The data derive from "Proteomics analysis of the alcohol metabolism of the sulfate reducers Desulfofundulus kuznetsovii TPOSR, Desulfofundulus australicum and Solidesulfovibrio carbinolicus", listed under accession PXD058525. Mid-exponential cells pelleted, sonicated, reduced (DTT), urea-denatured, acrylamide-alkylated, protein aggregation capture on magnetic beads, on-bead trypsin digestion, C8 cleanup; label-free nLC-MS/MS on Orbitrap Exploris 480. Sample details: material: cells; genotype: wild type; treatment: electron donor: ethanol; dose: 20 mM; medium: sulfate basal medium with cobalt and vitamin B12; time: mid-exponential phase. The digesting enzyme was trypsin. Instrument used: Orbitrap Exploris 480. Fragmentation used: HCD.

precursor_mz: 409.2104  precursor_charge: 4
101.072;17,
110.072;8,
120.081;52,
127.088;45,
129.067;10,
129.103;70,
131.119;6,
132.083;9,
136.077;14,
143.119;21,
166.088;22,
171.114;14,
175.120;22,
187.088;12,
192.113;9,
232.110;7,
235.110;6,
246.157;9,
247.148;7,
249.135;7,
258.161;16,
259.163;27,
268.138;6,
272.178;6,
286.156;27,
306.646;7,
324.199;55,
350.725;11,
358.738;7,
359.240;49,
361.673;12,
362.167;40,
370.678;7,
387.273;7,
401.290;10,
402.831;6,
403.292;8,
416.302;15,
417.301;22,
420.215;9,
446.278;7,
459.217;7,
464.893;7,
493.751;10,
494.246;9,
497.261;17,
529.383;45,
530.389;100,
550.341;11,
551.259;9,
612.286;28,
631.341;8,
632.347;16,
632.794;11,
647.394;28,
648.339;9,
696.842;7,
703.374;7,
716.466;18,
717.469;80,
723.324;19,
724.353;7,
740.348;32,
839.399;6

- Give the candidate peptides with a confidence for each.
  AGLKYDFVQDNHAR [very high]

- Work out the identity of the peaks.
  101.072 = a2, 110.072 = H immonium, 120.081 = F immonium, 129.067 = b2, 136.077 = Y immonium, 175.120 = y1, 192.113 = y3++, 246.157 = y2, 249.135 = y4++, 306.646 = y5++, 361.673 = y6-H2O++, 362.167 = y6-NH3++, 370.678 = y6++, 420.215 = y7++, 464.893 = y11+++, 493.751 = y8++, 497.261 = y4, 551.259 = y9++, 612.286 = y5, 632.794 = y10++, 648.339 = b6, 696.842 = y11++, 723.324 = y6-NH3, 740.348 = y6

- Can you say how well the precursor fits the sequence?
  theoretical_mz=409.2075; error=+7.1 ppm.

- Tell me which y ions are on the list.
  y1, y2, y3, y4, y5, y6, y7, y8, y9, y10 and y11.